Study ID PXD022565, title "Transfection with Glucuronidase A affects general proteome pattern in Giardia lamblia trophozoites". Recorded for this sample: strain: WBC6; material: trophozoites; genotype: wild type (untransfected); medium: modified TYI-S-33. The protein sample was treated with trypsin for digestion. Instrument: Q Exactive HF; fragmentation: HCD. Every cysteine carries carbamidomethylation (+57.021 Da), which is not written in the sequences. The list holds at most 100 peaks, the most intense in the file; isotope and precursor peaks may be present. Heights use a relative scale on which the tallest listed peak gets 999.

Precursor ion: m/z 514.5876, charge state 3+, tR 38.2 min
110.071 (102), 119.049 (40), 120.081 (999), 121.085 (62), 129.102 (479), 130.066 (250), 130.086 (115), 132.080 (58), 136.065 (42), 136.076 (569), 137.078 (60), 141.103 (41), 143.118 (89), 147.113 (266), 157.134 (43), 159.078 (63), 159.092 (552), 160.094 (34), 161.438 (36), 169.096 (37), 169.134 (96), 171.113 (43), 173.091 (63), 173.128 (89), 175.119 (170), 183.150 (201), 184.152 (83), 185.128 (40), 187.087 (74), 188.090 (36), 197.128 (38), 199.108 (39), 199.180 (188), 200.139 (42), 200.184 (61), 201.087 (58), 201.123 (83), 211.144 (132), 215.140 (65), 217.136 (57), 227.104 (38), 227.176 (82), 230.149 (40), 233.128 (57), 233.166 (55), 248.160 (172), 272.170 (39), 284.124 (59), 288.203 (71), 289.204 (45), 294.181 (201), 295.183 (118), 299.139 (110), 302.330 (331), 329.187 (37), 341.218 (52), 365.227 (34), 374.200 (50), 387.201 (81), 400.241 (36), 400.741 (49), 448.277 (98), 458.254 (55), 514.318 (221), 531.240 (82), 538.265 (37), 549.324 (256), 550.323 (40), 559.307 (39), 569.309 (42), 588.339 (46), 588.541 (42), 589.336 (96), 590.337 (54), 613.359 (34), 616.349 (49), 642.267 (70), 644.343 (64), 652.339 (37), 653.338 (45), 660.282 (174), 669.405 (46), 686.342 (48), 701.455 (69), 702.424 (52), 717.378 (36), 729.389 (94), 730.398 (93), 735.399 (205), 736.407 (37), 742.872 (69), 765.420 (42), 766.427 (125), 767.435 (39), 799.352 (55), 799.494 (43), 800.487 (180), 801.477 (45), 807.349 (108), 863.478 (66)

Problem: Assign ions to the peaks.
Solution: 120.081 immonium F; 121.085 immonium F iso1; 129.102 y(1)-H2O; 130.086 y(1)-NH3; 147.113 y(1); 159.092 immonium W; 160.094 immonium W iso1; 230.149 a(2); 248.160 y(2); 448.277 y(4); 531.240 b(5); 549.324 y(5); 550.323 y(5) iso1; 642.267 b(6)-H2O; 660.282 b(6); 735.399 y(6); 736.407 y(6) iso1; 807.349 b(7)

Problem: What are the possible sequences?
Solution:
* KEASDEFWTSLTK	0.99

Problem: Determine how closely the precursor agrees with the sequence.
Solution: Error 0.0 ppm vs. calculated m/z 514.5876.

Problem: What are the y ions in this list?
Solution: y1, y2, y4, y5 and y6.

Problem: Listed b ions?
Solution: b5, b6 and b7.